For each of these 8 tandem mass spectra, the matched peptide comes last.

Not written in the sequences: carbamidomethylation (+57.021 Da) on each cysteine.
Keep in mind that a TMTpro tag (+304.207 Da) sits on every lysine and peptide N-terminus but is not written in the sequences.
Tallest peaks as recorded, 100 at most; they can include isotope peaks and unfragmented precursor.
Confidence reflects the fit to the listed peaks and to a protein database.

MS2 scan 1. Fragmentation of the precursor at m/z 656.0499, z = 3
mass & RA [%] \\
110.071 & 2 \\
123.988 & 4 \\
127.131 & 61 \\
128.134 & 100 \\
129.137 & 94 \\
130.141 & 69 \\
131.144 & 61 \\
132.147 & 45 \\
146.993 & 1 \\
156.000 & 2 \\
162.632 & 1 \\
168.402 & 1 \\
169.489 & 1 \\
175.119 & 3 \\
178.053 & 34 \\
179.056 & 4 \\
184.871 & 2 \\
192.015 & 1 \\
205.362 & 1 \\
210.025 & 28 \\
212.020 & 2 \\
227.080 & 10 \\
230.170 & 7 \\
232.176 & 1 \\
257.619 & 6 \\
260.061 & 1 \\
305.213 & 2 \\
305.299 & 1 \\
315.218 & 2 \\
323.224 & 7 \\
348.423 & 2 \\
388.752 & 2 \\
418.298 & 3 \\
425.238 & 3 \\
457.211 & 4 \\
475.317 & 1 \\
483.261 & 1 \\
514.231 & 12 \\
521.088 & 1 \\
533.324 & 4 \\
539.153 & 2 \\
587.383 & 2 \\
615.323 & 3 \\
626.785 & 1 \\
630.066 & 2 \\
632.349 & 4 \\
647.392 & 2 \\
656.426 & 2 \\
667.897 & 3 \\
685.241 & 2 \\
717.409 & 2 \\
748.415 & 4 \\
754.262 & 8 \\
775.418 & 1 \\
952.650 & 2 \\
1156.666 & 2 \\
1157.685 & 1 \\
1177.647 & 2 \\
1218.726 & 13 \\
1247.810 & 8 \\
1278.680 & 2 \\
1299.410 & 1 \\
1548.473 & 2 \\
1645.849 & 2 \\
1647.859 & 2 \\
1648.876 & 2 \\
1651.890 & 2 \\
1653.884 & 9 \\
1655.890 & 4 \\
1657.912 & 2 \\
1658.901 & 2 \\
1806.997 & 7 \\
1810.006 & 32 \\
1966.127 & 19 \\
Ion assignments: 175.12 [y1 +R], 632.35 [y5], 1218.73 [y8 +PGK], 717.41 [y10++ +SQ], 418.30 [b1 +I], 533.32 [b2 +D], 748.42 [b4 +SQ], 667.90 [b7++ +PGK], 615.32 [y5-NH3], 1966.13 [parent], 305.21 [intact tag], 127.13 [reporter], 128.13 [reporter], 129.14 [reporter], 130.14 [reporter], 131.14 [reporter], 132.15 [reporter]
First choice: IDSQPGKPVFNR, probable, 90%
Mods: only the fixed ones
Mass error: -0.7 ppm
Matched intensity: 66%
Backbone bonds with an ion: 5 of 11
Observed mass: 1965.128 Da

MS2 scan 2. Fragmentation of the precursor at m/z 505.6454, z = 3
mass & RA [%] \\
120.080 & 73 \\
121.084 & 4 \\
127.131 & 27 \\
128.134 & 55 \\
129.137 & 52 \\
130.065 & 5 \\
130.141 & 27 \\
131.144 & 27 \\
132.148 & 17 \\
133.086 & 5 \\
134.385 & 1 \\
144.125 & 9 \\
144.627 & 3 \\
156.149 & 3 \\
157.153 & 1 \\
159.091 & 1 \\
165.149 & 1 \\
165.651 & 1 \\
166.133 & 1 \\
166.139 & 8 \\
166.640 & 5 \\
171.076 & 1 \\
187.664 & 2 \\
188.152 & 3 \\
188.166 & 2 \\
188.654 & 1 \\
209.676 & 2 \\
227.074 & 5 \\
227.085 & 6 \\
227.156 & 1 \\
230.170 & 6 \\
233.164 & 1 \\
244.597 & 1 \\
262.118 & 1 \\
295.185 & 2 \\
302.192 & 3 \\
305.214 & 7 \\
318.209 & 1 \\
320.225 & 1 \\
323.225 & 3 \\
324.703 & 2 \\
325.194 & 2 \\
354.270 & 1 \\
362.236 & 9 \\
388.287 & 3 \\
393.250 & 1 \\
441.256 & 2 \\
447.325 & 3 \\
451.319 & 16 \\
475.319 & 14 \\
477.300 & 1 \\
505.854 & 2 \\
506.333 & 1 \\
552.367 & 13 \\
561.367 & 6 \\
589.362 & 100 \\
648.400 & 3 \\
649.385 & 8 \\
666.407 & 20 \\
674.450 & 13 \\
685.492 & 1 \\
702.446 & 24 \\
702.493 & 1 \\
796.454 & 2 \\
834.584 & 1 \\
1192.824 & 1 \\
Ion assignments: 451.32 [y1 +K], 552.37 [y2 +T], 666.41 [y3 +N], 362.24 [b1 +G], 475.32 [b2 +L], 589.36 [b3 +N], 702.45 [b4 +I], 648.40 [y3-H2O], 649.39 [y3-NH3], 324.70 [y3-H2O++], 325.19 [y3-NH3++], 796.45 [y4-NH3], 447.33 [a2], 561.37 [a3], 674.45 [a4], 262.12 [int FN], 120.08 [F immonium], 305.21 [intact tag], 127.13 [reporter], 128.13 [reporter], 129.14 [reporter], 130.14 [reporter], 131.14 [reporter], 132.15 [reporter], 121.08 [F immonium isotope]
First choice: GLNIFNTK, confident, 99%
Mods: only the fixed ones
Mass error: +2.0 ppm
Matched intensity: 83%
Backbone bonds with an ion: 7 of 7
Observed mass: 1513.914 Da

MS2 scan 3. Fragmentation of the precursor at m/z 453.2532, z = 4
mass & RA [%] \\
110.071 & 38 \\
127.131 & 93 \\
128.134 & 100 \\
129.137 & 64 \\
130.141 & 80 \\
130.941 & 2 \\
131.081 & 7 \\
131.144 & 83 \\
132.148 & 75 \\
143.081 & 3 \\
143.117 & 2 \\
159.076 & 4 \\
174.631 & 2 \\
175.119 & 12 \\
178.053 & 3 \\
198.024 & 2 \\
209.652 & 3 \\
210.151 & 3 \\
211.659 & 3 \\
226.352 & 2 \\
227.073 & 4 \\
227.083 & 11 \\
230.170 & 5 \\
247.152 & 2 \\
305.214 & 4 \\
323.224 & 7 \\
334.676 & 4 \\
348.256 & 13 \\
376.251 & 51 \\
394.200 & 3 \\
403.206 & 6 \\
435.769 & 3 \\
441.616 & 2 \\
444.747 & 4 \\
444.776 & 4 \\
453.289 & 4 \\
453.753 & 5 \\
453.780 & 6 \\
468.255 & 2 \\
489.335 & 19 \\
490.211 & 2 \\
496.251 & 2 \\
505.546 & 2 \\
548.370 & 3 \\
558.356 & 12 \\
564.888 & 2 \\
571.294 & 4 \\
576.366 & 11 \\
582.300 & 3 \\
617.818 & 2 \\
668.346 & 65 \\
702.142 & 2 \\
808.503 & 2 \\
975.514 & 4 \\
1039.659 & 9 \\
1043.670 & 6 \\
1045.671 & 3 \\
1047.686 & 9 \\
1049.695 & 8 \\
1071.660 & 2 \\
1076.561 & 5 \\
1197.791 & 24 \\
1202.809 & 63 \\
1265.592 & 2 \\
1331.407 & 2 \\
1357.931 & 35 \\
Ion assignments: 175.12 [y1 +R], 571.29 [y5], 668.35 [y6 +P], 334.68 [y6++], 403.21 [y7++ +H], 975.51 [y9 +GL], 1076.56 [y10 +T], 582.30 [y11++ +S], 617.82 [y12++ +A], 376.25 [b1 +A], 489.34 [b2 +L], 576.37 [b3 +S], 394.20 [y7-H2O++], 558.36 [b3-H2O], 348.26 [a1], 548.37 [a3], 131.08 [int SA-CO], 159.08 [int SA], 110.07 [H immonium], 305.21 [intact tag], 127.13 [reporter], 128.13 [reporter], 129.14 [reporter], 130.14 [reporter], 131.14 [reporter], 132.15 [reporter]
First choice: ALSASTGLHPSTAHR, confident, 99%
Mods: only the fixed ones
Mass error: +1.1 ppm
Matched intensity: 75%
Backbone bonds with an ion: 10 of 14
Observed mass: 1808.984 Da

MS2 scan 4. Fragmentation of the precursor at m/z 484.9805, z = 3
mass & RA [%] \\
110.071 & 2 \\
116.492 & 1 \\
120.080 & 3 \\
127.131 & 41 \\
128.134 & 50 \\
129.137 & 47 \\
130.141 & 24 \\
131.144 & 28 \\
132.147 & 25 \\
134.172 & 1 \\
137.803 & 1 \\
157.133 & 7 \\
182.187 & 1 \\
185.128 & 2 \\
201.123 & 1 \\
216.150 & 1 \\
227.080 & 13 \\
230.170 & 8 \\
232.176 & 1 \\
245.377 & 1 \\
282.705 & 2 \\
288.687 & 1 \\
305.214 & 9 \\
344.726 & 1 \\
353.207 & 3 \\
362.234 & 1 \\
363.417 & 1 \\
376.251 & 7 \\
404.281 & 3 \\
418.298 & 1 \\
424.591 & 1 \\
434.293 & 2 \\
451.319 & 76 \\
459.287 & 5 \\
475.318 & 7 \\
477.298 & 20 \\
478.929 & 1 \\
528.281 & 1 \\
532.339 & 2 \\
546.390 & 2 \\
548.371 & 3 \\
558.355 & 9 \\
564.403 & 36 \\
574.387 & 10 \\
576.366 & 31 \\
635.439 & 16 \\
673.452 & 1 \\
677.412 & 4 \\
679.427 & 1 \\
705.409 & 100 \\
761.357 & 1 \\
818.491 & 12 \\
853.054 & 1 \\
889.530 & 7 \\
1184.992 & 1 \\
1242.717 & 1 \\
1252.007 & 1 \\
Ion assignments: 451.32 [y1 +K], 564.40 [y2 +L], 282.71 [y2++], 635.44 [y3 +A], 376.25 [b1 +A], 477.30 [b2 +T], 576.37 [b3 +V], 705.41 [b4 +E], 818.49 [b5 +L], 889.53 [b6 +A], 434.29 [y1-NH3], 546.39 [y2-H2O], 459.29 [b2-H2O], 558.36 [b3-H2O], 548.37 [a3], 677.41 [a4], 157.13 [int LA-CO], 185.13 [int LA], 201.12 [int TV], 305.21 [intact tag], 127.13 [reporter], 128.13 [reporter], 129.14 [reporter], 130.14 [reporter], 131.14 [reporter], 132.15 [reporter]
First choice: ATVELALK, confident, 99%
Mods: only the fixed ones
Mass error: -0.8 ppm
Matched intensity: 88%
Backbone bonds with an ion: 7 of 7
Observed mass: 1451.920 Da

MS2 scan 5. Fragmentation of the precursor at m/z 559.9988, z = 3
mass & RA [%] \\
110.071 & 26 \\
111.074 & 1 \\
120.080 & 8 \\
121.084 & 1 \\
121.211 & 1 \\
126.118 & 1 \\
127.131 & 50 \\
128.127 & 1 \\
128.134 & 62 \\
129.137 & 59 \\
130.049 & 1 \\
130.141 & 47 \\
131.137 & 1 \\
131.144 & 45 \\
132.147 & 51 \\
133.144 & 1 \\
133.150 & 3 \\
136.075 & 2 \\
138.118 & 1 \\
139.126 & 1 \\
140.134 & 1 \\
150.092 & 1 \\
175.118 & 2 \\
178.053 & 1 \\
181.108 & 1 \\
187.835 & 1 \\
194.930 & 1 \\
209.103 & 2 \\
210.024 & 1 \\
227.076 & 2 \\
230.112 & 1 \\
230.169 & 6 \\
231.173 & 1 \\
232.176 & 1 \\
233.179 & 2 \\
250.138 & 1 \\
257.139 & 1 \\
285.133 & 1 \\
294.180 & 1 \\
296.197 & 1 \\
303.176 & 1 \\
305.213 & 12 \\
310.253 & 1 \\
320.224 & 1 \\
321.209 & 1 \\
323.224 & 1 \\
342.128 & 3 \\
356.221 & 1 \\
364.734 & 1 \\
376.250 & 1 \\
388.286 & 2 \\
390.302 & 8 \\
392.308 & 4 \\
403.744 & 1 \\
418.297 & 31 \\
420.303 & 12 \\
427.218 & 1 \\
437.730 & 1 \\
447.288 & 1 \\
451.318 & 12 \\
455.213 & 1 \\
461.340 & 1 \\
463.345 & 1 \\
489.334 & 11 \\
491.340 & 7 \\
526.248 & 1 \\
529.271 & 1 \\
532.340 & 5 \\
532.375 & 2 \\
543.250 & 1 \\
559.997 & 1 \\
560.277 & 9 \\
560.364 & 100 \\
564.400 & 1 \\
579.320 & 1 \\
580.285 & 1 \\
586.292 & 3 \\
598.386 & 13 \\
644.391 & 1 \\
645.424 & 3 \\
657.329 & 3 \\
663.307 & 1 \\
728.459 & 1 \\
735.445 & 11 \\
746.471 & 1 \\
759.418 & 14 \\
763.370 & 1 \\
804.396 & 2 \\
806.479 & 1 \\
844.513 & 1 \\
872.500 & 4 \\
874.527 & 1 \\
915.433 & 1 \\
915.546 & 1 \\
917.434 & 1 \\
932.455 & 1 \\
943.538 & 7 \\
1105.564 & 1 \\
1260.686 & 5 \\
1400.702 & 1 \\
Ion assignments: 451.32 [y1 +K], 598.39 [y2 +F], 735.45 [y3 +H], 806.48 [y4 +A], 403.74 [y4++], 1260.69 [y8], 418.30 [b1 +L], 644.39 [b3 +PE], 759.42 [b4 +D], 872.50 [b5 +L], 943.54 [b6 +A], 390.30 [a1], 915.55 [a6], 560.00 [parent+++], 181.11 [int AH-CO], 209.10 [int AH], 257.14 [int HF-CO], 285.13 [int HF], 342.13 [int PED], 455.21 [int PEDL], 526.25 [int PEDLA], 663.31 [int PEDLAH], 110.07 [H immonium], 120.08 [F immonium], 305.21 [intact tag], 126.12 [reporter], 127.13 [reporter], 128.13 [reporter], 128.13 [reporter], 129.14 [reporter], 130.14 [reporter], 131.14 [reporter], 131.14 [reporter], 132.15 [reporter], 133.14 [reporter], 133.15 [reporter], 111.07 [H immonium isotope], 121.08 [F immonium isotope]
First choice: LPEDLAHFK, confident, 99%
Mods: only the fixed ones
Mass error: -0.1 ppm
Matched intensity: 70%
Backbone bonds with an ion: 7 of 8
Observed mass: 1676.975 Da

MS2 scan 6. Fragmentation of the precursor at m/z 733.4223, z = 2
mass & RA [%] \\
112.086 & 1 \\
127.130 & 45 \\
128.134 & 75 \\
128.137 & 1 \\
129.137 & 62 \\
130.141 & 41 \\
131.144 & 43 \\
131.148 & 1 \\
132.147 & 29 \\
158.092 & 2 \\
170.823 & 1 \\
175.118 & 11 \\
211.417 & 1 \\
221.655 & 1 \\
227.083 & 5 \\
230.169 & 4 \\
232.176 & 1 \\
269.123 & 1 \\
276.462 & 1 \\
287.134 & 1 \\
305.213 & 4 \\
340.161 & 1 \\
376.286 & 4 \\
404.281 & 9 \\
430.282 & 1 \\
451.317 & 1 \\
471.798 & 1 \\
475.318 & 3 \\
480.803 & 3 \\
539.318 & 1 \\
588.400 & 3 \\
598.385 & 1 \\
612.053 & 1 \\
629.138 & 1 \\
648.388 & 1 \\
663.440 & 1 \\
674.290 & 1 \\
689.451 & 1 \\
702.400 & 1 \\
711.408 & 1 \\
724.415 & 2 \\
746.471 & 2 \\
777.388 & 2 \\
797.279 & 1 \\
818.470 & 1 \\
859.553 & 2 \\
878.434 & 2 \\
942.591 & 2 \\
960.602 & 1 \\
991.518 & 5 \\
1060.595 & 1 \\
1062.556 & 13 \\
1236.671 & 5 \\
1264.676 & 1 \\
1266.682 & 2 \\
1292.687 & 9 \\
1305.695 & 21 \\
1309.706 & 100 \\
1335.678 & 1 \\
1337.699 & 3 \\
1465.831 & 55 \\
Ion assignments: 175.12 [y1 +R], 777.39 [y7], 878.43 [y8 +T], 991.52 [y9 +L], 1062.56 [y10 +A], 404.28 [b1 +V], 475.32 [b2 +A], 588.40 [b3 +L], 689.45 [b4 +T], 746.47 [b5 +G], 859.55 [b6 +L], 960.60 [b7 +T], 158.09 [y1-NH3], 287.13 [y2-NH3], 942.59 [b7-H2O], 376.29 [a1], 724.42 [parent-H2O++], 1465.83 [parent], 112.09 [R-NH3 immonium], 305.21 [intact tag], 127.13 [reporter], 128.13 [reporter], 128.14 [reporter], 129.14 [reporter], 130.14 [reporter], 131.14 [reporter], 131.15 [reporter], 132.15 [reporter]
First choice: VALTGLTMAER, confident, 99%
Mods: only the fixed ones
Mass error: +0.4 ppm
Matched intensity: 71%
Backbone bonds with an ion: 8 of 10
Observed mass: 1464.830 Da

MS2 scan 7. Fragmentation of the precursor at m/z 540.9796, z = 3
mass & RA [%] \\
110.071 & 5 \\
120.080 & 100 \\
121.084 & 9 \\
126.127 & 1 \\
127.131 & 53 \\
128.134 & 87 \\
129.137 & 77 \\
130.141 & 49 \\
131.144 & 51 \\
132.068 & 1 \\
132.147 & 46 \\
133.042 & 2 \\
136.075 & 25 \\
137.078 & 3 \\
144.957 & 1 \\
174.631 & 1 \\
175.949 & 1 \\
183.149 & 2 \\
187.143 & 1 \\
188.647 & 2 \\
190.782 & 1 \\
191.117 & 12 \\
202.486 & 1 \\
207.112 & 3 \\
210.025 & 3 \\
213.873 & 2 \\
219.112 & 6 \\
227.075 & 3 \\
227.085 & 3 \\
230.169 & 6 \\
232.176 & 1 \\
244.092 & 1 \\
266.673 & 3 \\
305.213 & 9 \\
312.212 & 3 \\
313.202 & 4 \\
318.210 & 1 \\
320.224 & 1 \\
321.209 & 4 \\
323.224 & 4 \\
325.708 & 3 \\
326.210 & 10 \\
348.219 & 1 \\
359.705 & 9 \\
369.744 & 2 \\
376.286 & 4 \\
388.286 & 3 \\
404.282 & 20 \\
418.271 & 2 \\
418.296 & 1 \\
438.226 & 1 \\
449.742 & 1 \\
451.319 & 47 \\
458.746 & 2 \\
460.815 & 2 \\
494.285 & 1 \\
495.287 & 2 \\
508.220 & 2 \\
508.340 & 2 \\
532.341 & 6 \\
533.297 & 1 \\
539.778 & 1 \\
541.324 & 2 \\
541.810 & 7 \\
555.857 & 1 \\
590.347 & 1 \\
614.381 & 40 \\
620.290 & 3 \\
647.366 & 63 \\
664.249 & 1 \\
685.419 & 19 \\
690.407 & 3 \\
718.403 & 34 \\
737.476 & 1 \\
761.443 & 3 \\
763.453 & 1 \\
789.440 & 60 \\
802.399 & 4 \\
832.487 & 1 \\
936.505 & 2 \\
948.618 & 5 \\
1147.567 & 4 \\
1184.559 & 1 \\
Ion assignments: 451.32 [y1 +K], 614.38 [y2 +Y], 685.42 [y3 +A], 832.49 [y4 +F], 404.28 [b1 +V], 532.34 [b2 +Q], 647.37 [b3 +D], 718.40 [b4 +A], 789.44 [b5 +A], 936.51 [b6 +F], 376.29 [a1], 690.41 [a4], 761.44 [a5], 191.12 [int AF-CO], 219.11 [int AF], 244.09 [int QD], 120.08 [F immonium], 136.08 [Y immonium], 305.21 [intact tag], 126.13 [reporter], 127.13 [reporter], 128.13 [reporter], 129.14 [reporter], 130.14 [reporter], 131.14 [reporter], 132.15 [reporter], 121.08 [F immonium isotope], 137.08 [Y immonium isotope]
First choice: VQDAAFAYK, confident, 99%
Mods: only the fixed ones
Mass error: +0.1 ppm
Matched intensity: 85%
Backbone bonds with an ion: 8 of 8
Observed mass: 1619.917 Da

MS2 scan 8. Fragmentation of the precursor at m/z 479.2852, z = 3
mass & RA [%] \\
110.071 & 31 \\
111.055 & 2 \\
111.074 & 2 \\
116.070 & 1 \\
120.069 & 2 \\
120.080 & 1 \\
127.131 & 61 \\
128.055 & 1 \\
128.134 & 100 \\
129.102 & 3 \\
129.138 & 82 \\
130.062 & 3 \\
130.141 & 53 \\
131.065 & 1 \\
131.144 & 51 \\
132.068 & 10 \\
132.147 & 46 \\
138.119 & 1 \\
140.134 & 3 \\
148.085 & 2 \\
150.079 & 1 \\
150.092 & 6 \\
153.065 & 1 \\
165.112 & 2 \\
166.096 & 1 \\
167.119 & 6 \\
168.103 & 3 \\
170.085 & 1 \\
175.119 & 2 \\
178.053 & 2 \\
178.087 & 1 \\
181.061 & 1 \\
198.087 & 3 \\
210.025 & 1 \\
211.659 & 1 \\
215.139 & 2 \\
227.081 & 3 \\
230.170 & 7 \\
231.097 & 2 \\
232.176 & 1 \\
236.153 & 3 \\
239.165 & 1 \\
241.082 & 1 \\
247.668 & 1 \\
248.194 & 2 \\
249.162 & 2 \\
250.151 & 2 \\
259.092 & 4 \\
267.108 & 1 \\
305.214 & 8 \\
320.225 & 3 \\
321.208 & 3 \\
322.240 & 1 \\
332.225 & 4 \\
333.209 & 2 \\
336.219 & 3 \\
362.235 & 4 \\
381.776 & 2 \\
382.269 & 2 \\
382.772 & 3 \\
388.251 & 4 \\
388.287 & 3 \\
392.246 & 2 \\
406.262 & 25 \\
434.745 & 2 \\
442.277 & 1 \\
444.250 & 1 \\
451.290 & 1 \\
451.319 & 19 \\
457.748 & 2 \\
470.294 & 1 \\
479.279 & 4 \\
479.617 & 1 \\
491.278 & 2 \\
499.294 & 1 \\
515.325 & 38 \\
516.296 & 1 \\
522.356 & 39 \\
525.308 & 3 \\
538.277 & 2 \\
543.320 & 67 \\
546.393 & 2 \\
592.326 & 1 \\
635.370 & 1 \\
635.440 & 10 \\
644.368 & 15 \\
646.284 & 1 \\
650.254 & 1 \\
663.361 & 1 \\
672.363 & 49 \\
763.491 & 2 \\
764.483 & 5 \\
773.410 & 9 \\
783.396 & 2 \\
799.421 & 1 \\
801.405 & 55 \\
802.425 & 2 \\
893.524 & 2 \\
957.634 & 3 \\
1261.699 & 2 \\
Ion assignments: 451.32 [y1 +K], 522.36 [y2 +A], 635.44 [y3 +I], 764.48 [y4 +E], 893.52 [y5 +E], 406.26 [b1 +T], 543.32 [b2 +H], 672.36 [b3 +E], 801.41 [b4 +E], 457.75 [b5++ +I], 525.31 [b2-H2O], 783.40 [b4-H2O], 515.33 [a2], 644.37 [a3], 773.41 [a4], 231.10 [int EE-CO], 241.08 [int EE-H2O], 259.09 [int EE], 267.11 [int HE], 110.07 [H immonium], 305.21 [intact tag], 127.13 [reporter], 128.13 [reporter], 129.14 [reporter], 130.14 [reporter], 131.14 [reporter], 132.15 [reporter], 111.07 [H immonium isotope]
First choice: THEEIAK, confident, 99%
Mods: only the fixed ones
Mass error: +0.7 ppm
Matched intensity: 83%
Backbone bonds with an ion: 6 of 6
Observed mass: 1434.834 Da

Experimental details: For digestion, trypsin was used. Mass spectrometer used: Orbitrap Exploris 480. These are deconvoluted peaks, so an ion of higher charge, the precursor included, can appear at its 1+ m/z.